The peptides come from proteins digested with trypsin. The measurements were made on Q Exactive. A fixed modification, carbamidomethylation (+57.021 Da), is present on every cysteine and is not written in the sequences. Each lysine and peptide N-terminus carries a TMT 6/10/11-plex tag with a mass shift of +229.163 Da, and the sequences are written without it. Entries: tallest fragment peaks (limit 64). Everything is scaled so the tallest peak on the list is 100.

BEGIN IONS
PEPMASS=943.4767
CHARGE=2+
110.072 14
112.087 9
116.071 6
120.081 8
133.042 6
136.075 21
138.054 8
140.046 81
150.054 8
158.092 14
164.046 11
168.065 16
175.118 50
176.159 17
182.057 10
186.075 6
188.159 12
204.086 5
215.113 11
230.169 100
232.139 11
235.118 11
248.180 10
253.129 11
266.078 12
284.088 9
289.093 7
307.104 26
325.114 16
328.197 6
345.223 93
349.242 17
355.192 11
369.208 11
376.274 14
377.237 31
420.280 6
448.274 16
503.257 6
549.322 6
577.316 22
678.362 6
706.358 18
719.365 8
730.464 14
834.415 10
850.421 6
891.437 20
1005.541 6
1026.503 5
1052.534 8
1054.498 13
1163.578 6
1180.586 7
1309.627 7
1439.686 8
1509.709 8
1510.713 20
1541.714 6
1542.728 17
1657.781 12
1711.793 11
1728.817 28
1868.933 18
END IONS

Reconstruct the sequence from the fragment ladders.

From precursor m/z 943.4767 and charge 2+, the neutral mass comes to 1884.939 Da.

y series from the C-terminal end, starting value H2O + H+ (19.018):
y1 175.118: +156.100 = R
y2 232.139: +57.021 = G
y3 345.223: +113.084 = L/I
y? 719.365: +374.142 = residues not identified by this step
y? 1052.534: +333.169 = residues not identified by this step
y? 1180.586: +128.052 = Q
y? 1309.627: +129.041 = E
y? 1509.709: +200.082 = a gap that could be A + E
The gap from the last y ion to the whole peptide (MH+) is 376.24, which corresponds to F with the terminal +229.16

Stepping through the b ions from the N-terminus, beginning from a proton (1.007):
b1 377.237: +376.230 = F with the terminal +229.16
b2 448.274: +71.037 = A
b3 577.316: +129.042 = E
b4 706.358: +129.042 = E
b5 834.415: +128.057 = Q
b6 891.437: +57.022 = G
b7 1054.498: +163.061 = Y
b? 1541.714: +487.216 = residues not identified by this step
Last b ion to MH+ minus water: 326.22 = residues not identified by this step

The complement of y 719.365 lies 113.09 from b 1054.498: L/I

So far the sequence reads FAEEQGYL<gap 374.142>LGR, with masses in place of the unread parts. Read L as L or I.

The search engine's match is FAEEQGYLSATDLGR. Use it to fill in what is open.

SATD weighs 374.144, for the gap of 374.142.
The whole peptide comes to 1884.942 Da, against 1884.939 measured.

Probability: 0.99
Matched peaks:
ion	m/z
imm R-NH3	112.087
imm F	120.081
imm Y	136.075
y(1)-NH3	158.092
y(1)	175.118
y(2)-NH3	215.113
whole tag	230.169
y(2)	232.139
y(3)-NH3	328.197
y(3)	345.223
a(1)	349.242
b(1)	377.237
a(2)	420.280
b(2)	448.274
a(3)	549.322
b(3)	577.316
a(4)	678.362
b(4)	706.358
y(7)	719.365
b(5)	834.415
b(6)	891.437
a(7)	1026.503
y(10)	1052.534
b(7)	1054.498
y(11)	1180.586
y(12)	1309.627
y(14)	1509.709
b(12)	1541.714